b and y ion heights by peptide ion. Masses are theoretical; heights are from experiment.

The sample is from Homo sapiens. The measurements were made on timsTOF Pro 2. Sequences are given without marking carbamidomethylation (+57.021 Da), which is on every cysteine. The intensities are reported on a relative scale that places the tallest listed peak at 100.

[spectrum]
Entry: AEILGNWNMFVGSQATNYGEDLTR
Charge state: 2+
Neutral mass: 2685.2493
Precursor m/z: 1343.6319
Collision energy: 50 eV
ProductMz | Abundance | label
:--- | :--- | :---
276.167 | 36 | y2
389.251 | 17 | y3
427.255 | 31 | b4
484.277 | 19 | b5
504.278 | 16 | y4
598.320 | 39 | b6
633.320 | 67 | y5
690.342 | 73 | y6
967.448 | 100 | y8
1029.482 | 39 | b9
1068.496 | 59 | y9
1139.533 | 39 | y10
1176.551 | 56 | b10
1275.619 | 22 | b11
1354.623 | 16 | y12
1411.645 | 80 | y13
1419.673 | 34 | b13
1510.713 | 17 | y14
1547.731 | 17 | b14
1657.782 | 19 | y15

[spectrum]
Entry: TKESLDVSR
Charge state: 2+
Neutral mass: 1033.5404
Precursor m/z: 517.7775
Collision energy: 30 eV
ProductMz | Abundance | label
:--- | :--- | :---
359.193 | 77 | b3
361.219 | 44 | y3
446.225 | 87 | b4
476.246 | 95 | y4
589.330 | 35 | y5
674.336 | 18 | b6
676.362 | 40 | y6
805.405 | 100 | y7

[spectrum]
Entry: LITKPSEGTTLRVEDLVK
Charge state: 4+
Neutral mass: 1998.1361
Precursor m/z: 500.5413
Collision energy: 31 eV
ProductMz | Abundance | label
:--- | :--- | :---
246.181 | 75 | y2
359.265 | 14 | y3
474.292 | 49 | y4
587.346 | 49 | y10(2+)
723.894 | 100 | y13(2+)
772.420 | 47 | y14(2+)
1230.705 | 15 | y11
1446.780 | 45 | y13

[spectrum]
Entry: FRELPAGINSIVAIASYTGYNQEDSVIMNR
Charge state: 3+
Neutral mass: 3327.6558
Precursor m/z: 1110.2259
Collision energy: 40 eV
ProductMz | Abundance | label
:--- | :--- | :---
289.162 | 13 | y2
420.202 | 28 | y3
533.286 | 59 | y4
546.303 | 15 | b4
632.355 | 12 | y5
684.885 | 45 | b13(2+)
713.325 | 39 | y12(2+)
719.387 | 44 | y6
741.427 | 47 | b14(2+)
763.849 | 29 | y13(2+)
776.946 | 100 | b15(2+)
834.414 | 36 | y7
845.380 | 51 | y14(2+)
901.994 | 59 | b17(2+)
952.517 | 12 | b18(2+)
963.456 | 25 | y8
981.028 | 59 | b19(2+)
1062.560 | 69 | b20(2+)
1091.515 | 13 | y9
1183.611 | 15 | b22(2+)
1198.658 | 13 | b11
1205.558 | 28 | y10
1248.132 | 59 | b23(2+)
1297.726 | 13 | b12
1305.645 | 12 | b24(2+)
1368.621 | 51 | y11
1368.763 | 13 | b13
1398.696 | 33 | b26(2+)
1425.643 | 45 | y12
1455.238 | 12 | b27(2+)
1481.848 | 29 | b14
1520.758 | 12 | b28(2+)
1526.690 | 16 | y13
1689.754 | 14 | y14

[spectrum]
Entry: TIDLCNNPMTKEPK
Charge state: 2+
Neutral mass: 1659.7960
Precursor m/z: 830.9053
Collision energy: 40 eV
ProductMz | Abundance | label
:--- | :--- | :---
244.166 | 75 | y2
330.166 | 100 | b3
373.208 | 44 | y3
501.303 | 18 | y4
602.351 | 46 | y5
733.391 | 82 | y6
830.444 | 16 | y7
944.487 | 38 | y8
1058.530 | 66 | y9
1218.561 | 18 | y10
1417.645 | 67 | b12

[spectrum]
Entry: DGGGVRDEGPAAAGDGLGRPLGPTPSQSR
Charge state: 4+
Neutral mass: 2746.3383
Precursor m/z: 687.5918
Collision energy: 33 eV
ProductMz | Abundance | label
:--- | :--- | :---
287.099 | 26 | b4
287.651 | 69 | y5(2+)
470.710 | 47 | b10(2+)
477.242 | 25 | y4
506.228 | 95 | b11(2+)
520.280 | 48 | y10(2+)
541.747 | 75 | b12(2+)
542.268 | 30 | b6
574.294 | 44 | y5
577.265 | 37 | b13(2+)
626.841 | 57 | y12(2+)
657.295 | 63 | b7
663.289 | 96 | b15(2+)
683.383 | 39 | y13(2+)
711.894 | 48 | y14(2+)
769.408 | 69 | y15(2+)
772.395 | 39 | y7
786.338 | 11 | b8
797.918 | 100 | y16(2+)
829.416 | 50 | y8
833.437 | 78 | y17(2+)
843.359 | 28 | b9
868.956 | 47 | y18(2+)
904.474 | 61 | y19(2+)
981.511 | 37 | y21(2+)
988.483 | 45 | b22(2+)
1011.449 | 40 | b11
1039.553 | 11 | y10
1153.523 | 33 | b13